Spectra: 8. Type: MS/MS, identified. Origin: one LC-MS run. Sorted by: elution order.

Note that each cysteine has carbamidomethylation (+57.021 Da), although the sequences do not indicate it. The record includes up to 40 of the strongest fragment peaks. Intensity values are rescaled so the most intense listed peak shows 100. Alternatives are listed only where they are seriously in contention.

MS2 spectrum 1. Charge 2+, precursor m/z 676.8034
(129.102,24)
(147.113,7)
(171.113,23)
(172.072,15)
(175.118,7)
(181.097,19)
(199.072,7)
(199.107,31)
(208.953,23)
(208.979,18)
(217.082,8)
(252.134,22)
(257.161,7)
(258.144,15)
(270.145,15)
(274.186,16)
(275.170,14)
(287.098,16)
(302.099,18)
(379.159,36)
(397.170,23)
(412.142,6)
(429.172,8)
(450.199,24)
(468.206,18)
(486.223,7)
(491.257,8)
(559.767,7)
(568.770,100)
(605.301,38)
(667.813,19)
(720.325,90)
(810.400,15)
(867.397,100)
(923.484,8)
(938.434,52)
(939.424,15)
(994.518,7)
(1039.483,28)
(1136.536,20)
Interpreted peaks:
568.770  y(10)++
867.397  y(7)
720.325  y(6)
938.434  y(8)
605.301  y(5)
199.107  internal PT
1039.483  y(9)
171.113  internal PT-CO
397.170  b(4)-H2O
252.134  internal PTA-H2O
1136.536  y(10)
181.097  internal PT-H2O
468.206  b(5)-H2O
270.145  internal PTA
217.082  b(2)
491.257  y(4)
199.072  b(2)-H2O
175.118  y(1)
486.223  b(5)
559.767  y(10)-H2O++
Putative IDs:
#1 ESPTAFN[+0.9840]NQSTR (near certain)
Protein: Nitroreductase (BSQ49_00535, A0A3Q8CAT6)
Residues: 39-50
Neutral mass: 1351.592 Da

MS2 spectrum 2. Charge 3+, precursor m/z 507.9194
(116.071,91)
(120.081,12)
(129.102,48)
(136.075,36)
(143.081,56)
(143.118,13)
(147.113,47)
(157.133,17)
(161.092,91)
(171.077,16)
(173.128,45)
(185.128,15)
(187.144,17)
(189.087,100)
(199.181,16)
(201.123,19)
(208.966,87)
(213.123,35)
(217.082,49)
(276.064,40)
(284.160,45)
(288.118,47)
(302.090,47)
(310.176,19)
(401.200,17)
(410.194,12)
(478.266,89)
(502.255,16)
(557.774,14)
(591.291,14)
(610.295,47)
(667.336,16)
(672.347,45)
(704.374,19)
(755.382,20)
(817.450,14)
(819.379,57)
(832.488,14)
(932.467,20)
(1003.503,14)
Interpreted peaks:
189.087  b(2)
161.092  a(2)
478.266  y(4)
819.379  y(7)
217.082  internal SE
129.102  y(1)-H2O
610.295  y(11)++
288.118  internal SEA
147.113  y(1)
672.347  y(6)
284.160  b(3)-H2O
173.128  internal LS-CO
136.075  immonium Y
755.382  y(7)-CH4SO
932.467  y(8)
310.176  y(2)
201.123  internal LS
401.200  internal LSEA
157.133  internal AI-CO
171.077  b(2)-H2O
502.255  y(9)++
185.128  internal AI
1003.503  y(9)
557.774  y(10)-H2O++
410.194  y(7)++
Putative IDs:
#1 STLSEAIM[+15.9949]GHPAYK at M+1 (near certain)
Protein: Fe-S cluster assembly ATPase SufC (BSQ49_06985, A0A3Q8CXP5)
Residues: 43-56
Neutral mass: 1520.736 Da (M+1 peak)

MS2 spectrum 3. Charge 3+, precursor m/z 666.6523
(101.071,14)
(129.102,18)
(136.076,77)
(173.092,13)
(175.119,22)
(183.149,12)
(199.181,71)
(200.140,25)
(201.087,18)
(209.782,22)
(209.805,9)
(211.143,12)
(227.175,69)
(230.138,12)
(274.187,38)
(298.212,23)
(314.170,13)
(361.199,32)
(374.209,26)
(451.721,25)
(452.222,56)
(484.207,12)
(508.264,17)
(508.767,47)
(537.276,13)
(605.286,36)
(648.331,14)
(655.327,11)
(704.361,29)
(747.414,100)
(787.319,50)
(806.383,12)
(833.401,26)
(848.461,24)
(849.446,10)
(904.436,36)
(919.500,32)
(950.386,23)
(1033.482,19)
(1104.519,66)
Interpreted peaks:
747.414  y(6)
136.076  immonium Y
787.319  b(8)
904.436  y(16)-H2O++
919.500  y(8)
374.209  y(6)++
848.461  y(7)
950.386  b(9)
175.119  y(1)
101.071  immonium Q
537.276  y(4)
Putative IDs:
#1 NGDKAADDYQATPLNFTR at M+1 (very likely)
Neutral mass: 1996.935 Da (M+1 peak)

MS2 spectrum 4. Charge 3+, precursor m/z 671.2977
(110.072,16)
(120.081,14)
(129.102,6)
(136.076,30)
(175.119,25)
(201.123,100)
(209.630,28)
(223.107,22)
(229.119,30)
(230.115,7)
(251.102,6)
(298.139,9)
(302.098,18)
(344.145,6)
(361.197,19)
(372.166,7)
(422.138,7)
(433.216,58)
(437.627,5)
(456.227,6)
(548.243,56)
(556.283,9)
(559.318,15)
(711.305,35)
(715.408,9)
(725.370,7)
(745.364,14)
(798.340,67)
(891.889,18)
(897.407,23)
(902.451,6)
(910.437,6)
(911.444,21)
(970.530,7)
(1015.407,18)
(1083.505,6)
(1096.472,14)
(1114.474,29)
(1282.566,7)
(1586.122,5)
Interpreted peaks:
201.123  a(2)
798.340  y(7)
433.216  y(4)
548.243  y(5)
711.305  y(6)
229.119  b(2)
136.076  immonium Y
1114.474  b(10)
175.119  y(1)
897.407  y(8)
223.107  internal SY-CO
891.889  y(16)++
1015.407  b(9)
110.072  immonium H
120.081  immonium F
1096.472  b(10)-H2O
1282.566  b(12)-H2O
1083.505  y(10)
251.102  internal SY
344.145  b(3)
Putative IDs:
#1 DLDGQFHDSVVSYDGSNR at M+1 (near certain)
Neutral mass: 2010.871 Da (M+1 peak)

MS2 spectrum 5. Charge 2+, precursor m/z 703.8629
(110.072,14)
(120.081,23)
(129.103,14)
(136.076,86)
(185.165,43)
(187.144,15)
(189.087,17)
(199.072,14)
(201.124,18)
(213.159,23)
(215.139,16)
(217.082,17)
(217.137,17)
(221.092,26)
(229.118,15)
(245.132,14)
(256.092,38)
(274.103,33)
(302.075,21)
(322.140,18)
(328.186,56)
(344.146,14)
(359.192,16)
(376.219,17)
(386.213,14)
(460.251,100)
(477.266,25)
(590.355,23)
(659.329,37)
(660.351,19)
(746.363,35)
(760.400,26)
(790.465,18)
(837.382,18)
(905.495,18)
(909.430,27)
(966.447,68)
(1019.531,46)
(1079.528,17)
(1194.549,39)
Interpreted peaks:
1019.531  y(10)
256.092  b(3)-H2O
274.103  b(3)
477.266  y(5)
590.355  y(6)
201.124  y(2)-NH3
790.465  y(8)
905.495  y(9)
217.082  b(2)
376.219  y(4)
189.087  a(2)
359.192  y(4)-NH3
129.103  y(1)-H2O
199.072  b(2)-H2O
Putative IDs:
#1 DTGLNDSILTGTAK at M+1 (near certain)
Protein: Acetyl-coenzyme A carboxylase carboxyl transferase subunit beta (accD, A0A3Q8CSJ2)
Residues: 101-114
Neutral mass: 1405.711 Da (M+1 peak)
Probably mixed in: LVDLGYSPQMGAR, charge 2, m/z 703.86; its peaks: b(2) 213.159, b(3) 328.186, y(6) 659.329, y(7) 746.363, y(8) 909.430, y(9) 966.447, y(10) 1079.528, y(11) 1194.549

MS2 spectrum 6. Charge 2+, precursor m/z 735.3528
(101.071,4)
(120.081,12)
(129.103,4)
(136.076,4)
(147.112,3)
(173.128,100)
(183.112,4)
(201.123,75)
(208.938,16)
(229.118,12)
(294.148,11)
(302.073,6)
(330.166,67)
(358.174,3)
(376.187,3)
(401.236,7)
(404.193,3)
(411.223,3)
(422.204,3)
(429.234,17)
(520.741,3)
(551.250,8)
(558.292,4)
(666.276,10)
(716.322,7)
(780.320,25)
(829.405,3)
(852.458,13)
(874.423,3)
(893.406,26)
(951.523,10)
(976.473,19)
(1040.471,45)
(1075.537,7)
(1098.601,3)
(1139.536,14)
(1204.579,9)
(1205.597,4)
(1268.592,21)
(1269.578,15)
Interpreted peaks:
173.128  a(2)
201.123  b(2)
330.166  b(3)
1040.471  y(8)
893.406  y(7)
780.320  y(6)
1268.592  y(10)
976.473  y(8)-CH4SO
429.234  b(4)
1139.536  y(9)
229.118  internal VE
120.081  immonium F
294.148  y(2)
666.276  y(5)
1204.579  y(10)-CH4SO
551.250  y(4)
716.322  y(6)-CH4SO
1075.537  y(9)-CH4SO
558.292  b(5)-H2O
101.071  immonium Q
129.103  y(1)-H2O
183.112  b(2)-H2O
147.112  y(1)
422.204  y(3)
829.405  y(7)-CH4SO
358.174  internal EVF-H2O
411.223  b(4)-H2O
404.193  y(3)-H2O
376.187  internal EVF
520.741  y(8)++
Putative IDs:
#1 TVEVFLNDEQM[+15.9949]K at M+1 (near certain)
Neutral mass: 1468.691 Da (M+1 peak)

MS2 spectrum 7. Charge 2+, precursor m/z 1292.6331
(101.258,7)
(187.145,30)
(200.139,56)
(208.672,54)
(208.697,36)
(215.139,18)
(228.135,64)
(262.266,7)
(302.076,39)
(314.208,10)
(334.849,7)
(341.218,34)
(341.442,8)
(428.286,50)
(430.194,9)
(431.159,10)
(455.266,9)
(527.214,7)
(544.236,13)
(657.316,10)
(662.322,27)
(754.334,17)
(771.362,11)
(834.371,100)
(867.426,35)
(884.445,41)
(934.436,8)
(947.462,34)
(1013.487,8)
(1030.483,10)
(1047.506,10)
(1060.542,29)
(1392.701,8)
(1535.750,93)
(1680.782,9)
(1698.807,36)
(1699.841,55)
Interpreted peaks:
834.371  y(7)
1535.750  y(13)
228.135  b(2)
200.139  a(2)
884.445  b(8)
1698.807  y(14)
867.426  b(8)-NH3
947.462  y(8)
341.218  b(3)
1060.542  y(9)
662.322  y(5)
754.334  b(7)-NH3
771.362  b(7)
657.316  b(6)
1047.506  b(9)
1030.483  b(9)-NH3
430.194  internal INSD
1680.782  y(14)-H2O
455.266  b(4)
Putative IDs:
#1 NIINSDNIYPNTYLIGDNCQLK at M+2 (near certain)
Protein: Sucrose-6-phosphate hydrolase (BSQ49_00770, A0A3S6QLT4)
Residues: 245-266
Neutral mass: 2583.252 Da (M+2 peak)

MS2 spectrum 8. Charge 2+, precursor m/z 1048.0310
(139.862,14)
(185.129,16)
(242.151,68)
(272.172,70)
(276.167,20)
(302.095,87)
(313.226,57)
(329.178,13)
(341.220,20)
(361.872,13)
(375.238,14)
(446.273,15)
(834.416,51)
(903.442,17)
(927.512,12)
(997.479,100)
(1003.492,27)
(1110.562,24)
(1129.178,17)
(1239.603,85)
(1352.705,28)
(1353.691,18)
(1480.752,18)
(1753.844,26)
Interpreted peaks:
997.479  y(8)
1239.603  y(10)
242.151  b(3)
313.226  a(4)
834.416  y(7)
1753.844  y(15)
1110.562  y(9)
341.220  b(4)
276.167  y(2)
1480.752  y(12)
185.129  b(2)
446.273  y(4)
375.238  y(3)
Putative IDs:
#1 IAGVSADQLEIYCVEAVTR at M+1 (near certain)
Protein: FAD-dependent oxidoreductase (BSQ49_11245, A0A3Q8CZB4)
Residues: 180-198
Neutral mass: 2094.047 Da (M+1 peak)

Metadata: Sample details: organism: Liquorilactobacillus hordei; strain: TMW 1.1822; material: whole culture cells; treatment: none (single culture); time: 10 hour; medium: water kefir medium. The enzyme used for digestion was trypsin. Fragmentation was carried out by HCD, with Q Exactive HF as the instrument.